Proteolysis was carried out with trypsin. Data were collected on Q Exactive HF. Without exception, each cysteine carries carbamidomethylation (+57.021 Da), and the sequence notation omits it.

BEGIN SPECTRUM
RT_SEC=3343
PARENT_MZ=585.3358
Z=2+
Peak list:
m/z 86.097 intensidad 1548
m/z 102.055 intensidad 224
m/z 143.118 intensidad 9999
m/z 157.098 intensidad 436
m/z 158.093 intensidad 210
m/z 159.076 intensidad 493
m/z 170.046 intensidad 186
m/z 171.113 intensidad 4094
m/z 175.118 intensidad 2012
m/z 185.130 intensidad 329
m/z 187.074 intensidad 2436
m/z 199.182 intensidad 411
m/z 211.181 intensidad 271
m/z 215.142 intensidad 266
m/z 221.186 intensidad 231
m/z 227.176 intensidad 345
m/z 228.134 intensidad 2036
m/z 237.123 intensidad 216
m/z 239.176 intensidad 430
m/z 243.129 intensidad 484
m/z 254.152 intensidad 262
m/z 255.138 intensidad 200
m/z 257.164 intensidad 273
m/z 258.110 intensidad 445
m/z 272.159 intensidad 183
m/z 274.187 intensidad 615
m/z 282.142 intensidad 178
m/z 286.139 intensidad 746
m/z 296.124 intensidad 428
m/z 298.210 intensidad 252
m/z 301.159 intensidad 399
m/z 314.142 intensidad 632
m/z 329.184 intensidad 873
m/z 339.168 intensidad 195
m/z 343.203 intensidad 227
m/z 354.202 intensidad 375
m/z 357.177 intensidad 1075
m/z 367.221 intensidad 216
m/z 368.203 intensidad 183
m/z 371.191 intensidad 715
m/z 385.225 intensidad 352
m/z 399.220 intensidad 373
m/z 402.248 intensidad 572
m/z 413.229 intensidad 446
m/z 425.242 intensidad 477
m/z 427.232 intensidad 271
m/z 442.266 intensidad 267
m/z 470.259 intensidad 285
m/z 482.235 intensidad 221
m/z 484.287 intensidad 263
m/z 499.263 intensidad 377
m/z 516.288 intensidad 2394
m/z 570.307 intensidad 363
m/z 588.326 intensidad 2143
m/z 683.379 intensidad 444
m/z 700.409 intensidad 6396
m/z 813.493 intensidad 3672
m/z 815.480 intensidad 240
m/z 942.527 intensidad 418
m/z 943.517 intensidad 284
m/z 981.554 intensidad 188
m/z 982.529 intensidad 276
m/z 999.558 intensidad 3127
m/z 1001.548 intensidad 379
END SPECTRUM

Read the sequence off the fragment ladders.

Precursor record: m/z 585.3358 | charge 2+ | neutral mass 1168.657 Da.

y series, reading in from the C-terminus, initial value water plus a proton (19.018):
y1 175.118: +156.100 = R
y2 274.187: +99.069 = V
y3 402.248: +128.061 = Q
y4 516.288: +114.040 = N
y6 700.409: +184.121 = maybe A + L/I; order not shown
y7 813.493: +113.084 = L/I
y8 942.527: +129.034 = E
y9 999.558: +57.031 = G
From the final y ion to the whole peptide (MH+): 170.11 = maybe A + V, or G + L/I; order not shown

b series, N-terminal residue first, counted from a proton (1.007):
b2 171.113: +170.106 = maybe A + V, or G + L/I; order not shown
b3 228.134: +57.021 = G
b4 357.177: +129.043 = E
b5 470.259: +113.082 = L/I

Combined: [170.106 Da]GEL[184.121 Da]NQVR. These steps give only the mass of each gap. Leu and Ile weigh the same, so both are written L.

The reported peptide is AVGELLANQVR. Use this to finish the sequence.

Gap 170.106 -> AV (170.106)
Gap 184.121 -> LA (184.121)
Total: 1168.656 Da calculated, 1168.657 Da from the precursor.

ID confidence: very strong
Fragment annotation: 86.097 [imm. L/I], 102.055 [imm. E], 143.118 [a2], 157.098 [internal-VG], 158.093 [y1-NH3], 171.113 [b2], 175.118 [y1], 185.130 [internal-LA], 199.182 [internal-LL-CO], 227.176 [internal-LL], 228.134 [b3], 274.187 [y2], 286.139 [internal-VGE], 298.210 [internal-LLA], 329.184 [a4], 339.168 [b4-H2O], 357.177 [b4], 399.220 [internal-VGEL], 402.248 [y3], 427.232 [internal-LANQ], 442.266 [a5], 470.259 [b5], 499.263 [y4-NH3], 516.288 [y4], 683.379 [y6-NH3], 700.409 [y6], 813.493 [y7], 942.527 [y8], 981.554 [y9-H2O], 982.529 [y9-NH3], 999.558 [y9]